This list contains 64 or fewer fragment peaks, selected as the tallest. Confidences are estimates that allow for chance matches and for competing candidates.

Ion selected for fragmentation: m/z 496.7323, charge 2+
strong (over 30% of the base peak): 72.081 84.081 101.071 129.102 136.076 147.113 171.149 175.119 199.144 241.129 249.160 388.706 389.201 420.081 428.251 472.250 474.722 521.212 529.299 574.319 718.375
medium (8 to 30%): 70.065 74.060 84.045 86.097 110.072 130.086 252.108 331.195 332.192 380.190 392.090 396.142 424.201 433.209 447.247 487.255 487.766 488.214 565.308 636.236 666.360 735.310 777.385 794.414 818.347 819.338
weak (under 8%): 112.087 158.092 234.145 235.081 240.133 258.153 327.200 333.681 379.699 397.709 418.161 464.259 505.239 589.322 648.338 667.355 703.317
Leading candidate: TRVDAC(+57.02)DR [99%]
Chemical formula: C37H65N15O15S | Theoretical neutral mass: 991.4505 Da | Error: -0.5 ppm | Cleavages seen: 5 of 7 | Source protein: Bee-milk protein (100116091, A0A7M6UFA6) | Organism: Nasonia vitripennis | Order not fixed by the main ion series: T1-R2, A5-C6
Peak annotations: 175.119 -> y1+ +R, 521.212 -> y4+ +AC(+57.02)D, 636.236 -> y5+ +D, 735.310 -> y6+ +V, 258.153 -> b2+ +TR, 472.250 -> b4+ +VD, 703.317 -> b6+ +AC(+57.02), 818.347 -> b7+ +D, 158.092 -> y1-NH3+, 252.108 -> y4-H2O++, 241.129 -> b2-NH3+, 74.060 -> a1+, 488.214 -> precursor-NH3++, 72.081 -> immonium V, 112.087 -> immonium R-NH3
Likely also present: VVQHTPPSK, charge 2, m/z 496.78; its peaks: 147.113 -> y1+, 199.144 -> b2+, 234.145 -> y2+, 327.200 -> b3+, 331.195 -> y3+, 428.251 -> y4+, 464.259 -> b4+, 529.299 -> y5+, 565.308 -> b5+, 794.414 -> y7+

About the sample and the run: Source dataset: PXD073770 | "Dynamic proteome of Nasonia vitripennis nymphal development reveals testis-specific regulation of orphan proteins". The origin of the sample is Nasonia vitripennis. Digestion of the proteins employed trypsin. The spectra were recorded on Q Exactive HF.